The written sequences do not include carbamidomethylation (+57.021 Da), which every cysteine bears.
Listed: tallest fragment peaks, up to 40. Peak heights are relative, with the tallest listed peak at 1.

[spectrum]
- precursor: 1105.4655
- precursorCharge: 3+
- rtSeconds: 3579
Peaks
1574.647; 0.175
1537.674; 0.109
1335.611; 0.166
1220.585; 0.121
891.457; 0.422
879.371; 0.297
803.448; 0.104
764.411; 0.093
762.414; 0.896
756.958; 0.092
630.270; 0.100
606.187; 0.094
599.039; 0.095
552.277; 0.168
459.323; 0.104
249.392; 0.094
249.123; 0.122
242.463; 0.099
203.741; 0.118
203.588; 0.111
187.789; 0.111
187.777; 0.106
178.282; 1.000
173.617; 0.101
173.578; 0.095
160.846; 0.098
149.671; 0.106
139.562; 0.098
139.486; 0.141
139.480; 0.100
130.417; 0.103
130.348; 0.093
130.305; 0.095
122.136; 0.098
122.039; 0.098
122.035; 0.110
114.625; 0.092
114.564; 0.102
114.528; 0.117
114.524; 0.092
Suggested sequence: FEEESKEPVADEEEEDSDDDVEPITEFR (confidence 0.90)
Molecular formula: C139H204N32O62 | Theoretical neutral mass: 3313.3794 Da | Bonds covered: 7 of 27 | Protein's organism: Homo sapiens
Assigned peaks:
552.277	y4
762.414	y6
891.457	y7
1220.585	y10
1335.611	y11
1537.674	y13
879.371	b7
249.123	a2

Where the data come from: The sample is from Homo sapiens. Adenovirus-expressed TMEM55B-WT-GFP or P66A-GFP in U2OS cells, ±300 µM NaAsO2 for 2 h; GFP-Trap immunoprecipitation, SDS-PAGE gel bands, TCEP/chloroacetamide, chymotrypsin digestion; nanoLC (Ultimate 3000) on Orbitrap Fusion Lumos; Mascot/Proteome Discoverer label-free AUC. Mass spectrometer Orbitrap Fusion Lumos, fragmentation HCD.